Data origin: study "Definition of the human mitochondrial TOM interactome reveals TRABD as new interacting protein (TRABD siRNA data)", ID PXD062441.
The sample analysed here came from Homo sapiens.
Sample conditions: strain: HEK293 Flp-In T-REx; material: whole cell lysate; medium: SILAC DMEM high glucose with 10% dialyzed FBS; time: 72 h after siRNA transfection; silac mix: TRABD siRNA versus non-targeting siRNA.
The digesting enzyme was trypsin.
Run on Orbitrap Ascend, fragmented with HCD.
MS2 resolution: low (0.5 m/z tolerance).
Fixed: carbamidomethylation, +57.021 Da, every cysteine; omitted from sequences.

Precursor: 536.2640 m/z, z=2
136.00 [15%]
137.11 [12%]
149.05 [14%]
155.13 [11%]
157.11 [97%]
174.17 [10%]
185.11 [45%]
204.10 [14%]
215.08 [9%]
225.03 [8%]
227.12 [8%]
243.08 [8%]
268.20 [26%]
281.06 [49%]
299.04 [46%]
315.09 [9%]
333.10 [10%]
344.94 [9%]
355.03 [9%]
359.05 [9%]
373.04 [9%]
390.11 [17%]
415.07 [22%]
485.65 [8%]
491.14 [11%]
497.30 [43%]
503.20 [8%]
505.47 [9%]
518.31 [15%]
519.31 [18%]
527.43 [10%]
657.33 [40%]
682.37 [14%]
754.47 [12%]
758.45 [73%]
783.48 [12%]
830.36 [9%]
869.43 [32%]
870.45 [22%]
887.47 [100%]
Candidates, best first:
1) ALETCGGDLK[Label:13C(6)15N(2)]	99%
Modifications: a heavy SILAC label on K10; Elemental formula: C37[13C]6H74N10[15N]2O17S; Theoretical neutral mass: 1070.5158 Da; Explained intensity: 49%; Backbone bonds with an ion: 6 of 9; Precursor neutral mass: 1070.513 Da; Residues whose order the peaks leave open: A1-L2, G6-D8
Explained peaks: 155.13 y1; 157.11 a2; 185.11 b2; 268.20 y2; 497.30 y5; 527.43 parent-18(2+); 657.33 y6; 758.45 y7; 887.47 y8